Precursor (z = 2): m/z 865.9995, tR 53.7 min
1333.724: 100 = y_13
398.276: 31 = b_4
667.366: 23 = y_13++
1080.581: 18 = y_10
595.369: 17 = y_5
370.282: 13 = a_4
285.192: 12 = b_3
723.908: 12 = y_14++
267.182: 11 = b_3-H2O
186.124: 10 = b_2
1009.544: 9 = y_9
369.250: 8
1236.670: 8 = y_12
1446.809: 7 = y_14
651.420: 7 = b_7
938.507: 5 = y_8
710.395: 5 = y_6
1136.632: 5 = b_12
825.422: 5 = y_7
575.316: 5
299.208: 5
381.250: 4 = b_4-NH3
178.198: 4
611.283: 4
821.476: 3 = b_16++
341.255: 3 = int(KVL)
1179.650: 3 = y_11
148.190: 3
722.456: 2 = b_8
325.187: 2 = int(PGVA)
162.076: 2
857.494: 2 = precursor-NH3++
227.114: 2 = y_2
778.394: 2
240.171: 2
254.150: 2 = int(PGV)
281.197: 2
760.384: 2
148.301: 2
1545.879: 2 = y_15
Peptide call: GKVLPGVAALDDVRIHA, 0.99
Mods: none
Theoretical neutral mass: 1729.9839 Da
Mass error: +0.3 ppm
Bonds covered: 13 of 16
Order taken from the database: G1-K2, V13-I15

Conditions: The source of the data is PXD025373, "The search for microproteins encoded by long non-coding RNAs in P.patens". Sample source (organism): Physcomitrium patens. Conditions of this sample: material: gametophore; extract: endogenous peptides. The spectra come from peptides that were not subjected to protease digestion. MS2 spectra: HCD, acquired on Q Exactive HF.